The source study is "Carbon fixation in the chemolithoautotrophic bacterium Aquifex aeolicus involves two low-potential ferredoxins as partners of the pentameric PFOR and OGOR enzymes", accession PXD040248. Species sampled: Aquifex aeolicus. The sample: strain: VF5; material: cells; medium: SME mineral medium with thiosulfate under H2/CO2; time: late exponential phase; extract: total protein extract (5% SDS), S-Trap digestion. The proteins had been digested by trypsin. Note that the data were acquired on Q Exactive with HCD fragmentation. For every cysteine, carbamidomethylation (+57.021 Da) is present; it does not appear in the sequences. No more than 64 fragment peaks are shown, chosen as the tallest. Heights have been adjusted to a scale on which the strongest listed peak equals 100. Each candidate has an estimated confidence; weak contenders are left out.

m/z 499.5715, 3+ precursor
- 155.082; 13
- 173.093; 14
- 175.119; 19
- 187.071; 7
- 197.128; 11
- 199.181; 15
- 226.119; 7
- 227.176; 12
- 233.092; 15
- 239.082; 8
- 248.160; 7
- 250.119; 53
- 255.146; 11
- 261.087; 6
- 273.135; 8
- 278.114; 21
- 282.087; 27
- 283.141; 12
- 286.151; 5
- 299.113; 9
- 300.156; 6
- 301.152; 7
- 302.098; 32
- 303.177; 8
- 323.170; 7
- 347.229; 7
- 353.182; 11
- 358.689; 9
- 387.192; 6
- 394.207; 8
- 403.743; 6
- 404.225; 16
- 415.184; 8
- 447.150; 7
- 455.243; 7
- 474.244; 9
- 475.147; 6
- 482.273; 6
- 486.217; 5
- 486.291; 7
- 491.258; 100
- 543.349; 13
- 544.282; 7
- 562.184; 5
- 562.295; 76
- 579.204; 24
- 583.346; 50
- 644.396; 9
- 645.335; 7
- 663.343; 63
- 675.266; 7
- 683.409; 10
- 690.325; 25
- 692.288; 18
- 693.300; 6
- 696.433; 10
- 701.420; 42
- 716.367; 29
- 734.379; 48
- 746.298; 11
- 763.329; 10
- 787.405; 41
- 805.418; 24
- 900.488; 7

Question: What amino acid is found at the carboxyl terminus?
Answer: That is arginine (R).

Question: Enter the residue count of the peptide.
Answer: A total of 14 residues.

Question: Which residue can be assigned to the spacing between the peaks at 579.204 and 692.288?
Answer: Difference 113.084, in line with leucine or isoleucine (L/I) (residue mass 113.084).

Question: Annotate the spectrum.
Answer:
491.26  y4
562.30  y5
663.34  y6
250.12  a2
734.38  y7
787.41  y8-H2O
302.10  int(DGE)
716.37  y7-H2O
805.42  y8
579.20  b5
278.11  b2
175.12  y1
692.29  b6
404.23  y3
746.30  b7-NH3
763.33  b7
358.69  y7-H2O(2+)
303.18  y2
394.21  y8-H2O(2+)
273.14  y5-NH3(2+)
415.18  int(DGEI)
675.27  b6-NH3
187.07  int(GE)
323.17  y6-H2O(2+)
900.49  y9-H2O
645.34  y6-H2O
544.28  y5-H2O
300.16  int(GEI)
261.09  b2-NH3
286.15  y2-NH3

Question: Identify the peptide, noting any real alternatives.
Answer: NYDGEIAATASTQR (firm, 99%)
Probably co-isolated: ATQLPPELK, charge 2, m/z 498.79; its peaks: b2 173.09, b3 301.15, y4 486.29, y5 583.35, y6 696.43